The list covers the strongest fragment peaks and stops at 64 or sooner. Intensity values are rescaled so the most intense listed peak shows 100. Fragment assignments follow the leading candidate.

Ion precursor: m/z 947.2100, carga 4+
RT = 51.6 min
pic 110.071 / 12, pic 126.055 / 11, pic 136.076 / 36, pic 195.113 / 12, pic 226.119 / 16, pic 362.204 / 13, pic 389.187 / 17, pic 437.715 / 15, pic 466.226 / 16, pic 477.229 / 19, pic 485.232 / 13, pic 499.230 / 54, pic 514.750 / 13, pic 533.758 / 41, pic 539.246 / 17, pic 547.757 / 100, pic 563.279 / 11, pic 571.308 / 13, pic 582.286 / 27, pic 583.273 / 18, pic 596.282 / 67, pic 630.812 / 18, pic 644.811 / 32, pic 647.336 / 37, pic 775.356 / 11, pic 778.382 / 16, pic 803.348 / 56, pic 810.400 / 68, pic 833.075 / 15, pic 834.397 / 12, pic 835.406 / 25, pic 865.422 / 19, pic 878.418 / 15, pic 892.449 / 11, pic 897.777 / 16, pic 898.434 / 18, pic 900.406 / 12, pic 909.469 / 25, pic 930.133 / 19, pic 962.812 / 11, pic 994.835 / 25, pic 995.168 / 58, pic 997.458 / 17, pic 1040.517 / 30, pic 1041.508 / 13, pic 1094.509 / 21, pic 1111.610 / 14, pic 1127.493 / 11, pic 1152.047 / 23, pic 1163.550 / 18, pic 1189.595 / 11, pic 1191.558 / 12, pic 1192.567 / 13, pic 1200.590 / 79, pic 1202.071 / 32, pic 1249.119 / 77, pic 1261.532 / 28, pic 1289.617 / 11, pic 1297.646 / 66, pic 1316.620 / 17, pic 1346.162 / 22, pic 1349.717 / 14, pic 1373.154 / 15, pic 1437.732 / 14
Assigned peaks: 362.204 y3 +QSK; 477.229 y4 +D; 647.336 y6 +GL; 810.400 y7 +Y; 909.469 y8 +V; 1040.517 y9 +M; 1349.717 y12 +PVL; 1152.047 y21²⁺; 1200.590 y22²⁺ +P; 1249.119 y23²⁺ +P; 833.075 y23³⁺; 1297.646 y24²⁺ +P; 865.422 y24³⁺; 1346.162 y25²⁺ +P; 897.777 y25³⁺; 930.133 y26³⁺ +P; 994.835 y28³⁺ +PP; 803.348 b7; 900.406 b8 +P; 997.458 b9 +P; 499.230 b9²⁺; 1094.509 b10 +P; 547.757 b10²⁺; 1191.558 b11 +P; 596.282 b11²⁺; 644.811 b12²⁺ +P; 1316.620 b25²⁺; 1373.154 b26²⁺ +L; 892.449 y8-NH3; 539.246 b10-NH3²⁺; 775.356 a7; 195.113 int PP; 226.119 int PQ; 110.071 imm(H); 136.076 imm(Y); 995.168 y28³⁺+i; 1192.567 b11+i
Leading candidate: YGPQYGHPPPPPPPPEYGPHADSPVLMVYGLDQSK as its M+1 isotope
Reliability: 0.90
Lower-ranked matches: none close
Modifications: none | Molecular formula: C176H250N42O50S | Theoretical neutral mass: 3783.8032 Da | Share of listed intensity explained: 72% | Bonds covered: 16 of 34 | Source protein: Heterogeneous nuclear ribonucleoprotein L (HNRNPL, P14866) | Neutral mass: 3784.811 Da (M+1 peak) | Order not shown by the fragments: Y1-H7, P15-S23, P24-V25, G30-L31, Q33-K35

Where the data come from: The biological source of the sample is Homo sapiens. For digestion, trypsin was used. Fragmented by HCD.